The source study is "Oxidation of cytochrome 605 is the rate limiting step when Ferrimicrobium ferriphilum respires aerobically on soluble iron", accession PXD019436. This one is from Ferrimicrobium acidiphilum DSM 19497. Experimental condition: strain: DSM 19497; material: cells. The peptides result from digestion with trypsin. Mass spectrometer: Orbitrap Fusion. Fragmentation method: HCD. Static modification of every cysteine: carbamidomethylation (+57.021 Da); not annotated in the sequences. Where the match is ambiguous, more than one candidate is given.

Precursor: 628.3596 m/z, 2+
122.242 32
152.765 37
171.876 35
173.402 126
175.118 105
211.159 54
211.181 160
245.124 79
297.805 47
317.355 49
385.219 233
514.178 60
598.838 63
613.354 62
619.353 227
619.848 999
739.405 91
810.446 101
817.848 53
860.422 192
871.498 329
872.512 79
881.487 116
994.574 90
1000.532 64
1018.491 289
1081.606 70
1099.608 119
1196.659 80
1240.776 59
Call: RVEGPSIAALSR (0.99)
Formula: C53H94N18O17; Theoretical neutral mass: 1254.7044 Da; Explained intensity: 64%; Cleavages seen: 8 of 11; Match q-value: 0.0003; Taxon: Ferrimicrobium acidiphilum; Precursor neutral mass: 1254.705 Da; Order taken from the database: G4-I7
Marked peaks:
y1 175.118
y9 871.498
y10 1000.532
y11 1099.608
b3 385.219
b7 739.405
b8 810.446
b9 881.487
b10 994.574
b11 1081.606
y2-NH3 245.124
p-H2O++ 619.353
p-NH3++ 619.848